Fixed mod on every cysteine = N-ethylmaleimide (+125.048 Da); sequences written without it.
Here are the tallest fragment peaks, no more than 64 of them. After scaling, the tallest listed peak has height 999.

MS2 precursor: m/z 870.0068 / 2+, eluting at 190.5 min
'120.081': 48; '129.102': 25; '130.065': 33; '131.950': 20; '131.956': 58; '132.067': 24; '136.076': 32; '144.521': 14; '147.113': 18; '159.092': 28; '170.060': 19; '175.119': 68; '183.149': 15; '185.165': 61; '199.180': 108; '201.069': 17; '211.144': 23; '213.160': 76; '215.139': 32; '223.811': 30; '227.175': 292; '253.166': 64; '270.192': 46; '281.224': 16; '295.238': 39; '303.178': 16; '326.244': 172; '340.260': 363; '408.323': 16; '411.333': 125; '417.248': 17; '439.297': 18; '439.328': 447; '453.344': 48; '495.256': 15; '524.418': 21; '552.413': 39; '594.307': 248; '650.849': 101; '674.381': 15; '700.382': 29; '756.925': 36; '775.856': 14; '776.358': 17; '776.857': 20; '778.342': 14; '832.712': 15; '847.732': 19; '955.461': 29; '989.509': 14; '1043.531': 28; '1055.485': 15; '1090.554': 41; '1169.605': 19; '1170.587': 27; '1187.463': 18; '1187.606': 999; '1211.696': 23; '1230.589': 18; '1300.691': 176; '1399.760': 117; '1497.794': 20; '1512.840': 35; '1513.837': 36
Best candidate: LLIVIPTWEEKLER (prob. 0.99)
Modified residues: none
Elemental formula: C82H135N19O22
Bonds covered: 9 of 13
Neutral mass: 1737.999 Da
Peak annotations: 175.119 y1 | 417.248 y3 | 674.381 y5 | 989.509 y7 | 495.256 y7++ | 1090.554 y8 | 1187.606 y9 | 594.307 y9++ | 1300.691 y10 | 650.849 y10++ | 1399.760 y11 | 700.382 y11++ | 1512.840 y12 | 756.925 y12++ | 227.175 b2 | 340.260 b3 | 439.328 b4 | 552.413 b5 | 1169.605 y9-H2O | 1170.587 y9-NH3 | 199.180 a2 | 411.333 a4 | 524.418 a5 | 183.149 internal-IP-CO | 185.165 internal-IV-CO | 211.144 internal-IP | 213.160 internal-IV | 326.244 internal-LIV | 159.092 Imm-W | 1513.837 y12 iso1

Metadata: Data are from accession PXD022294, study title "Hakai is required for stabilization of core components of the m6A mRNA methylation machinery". Sample species: Drosophila melanogaster. Conditions of this sample: strain: S2R+; material: cells; genotype: control knockdown (lacZ dsRNA). Protease: trypsin. Mass spectrometer Q Exactive Plus, fragmentation HCD.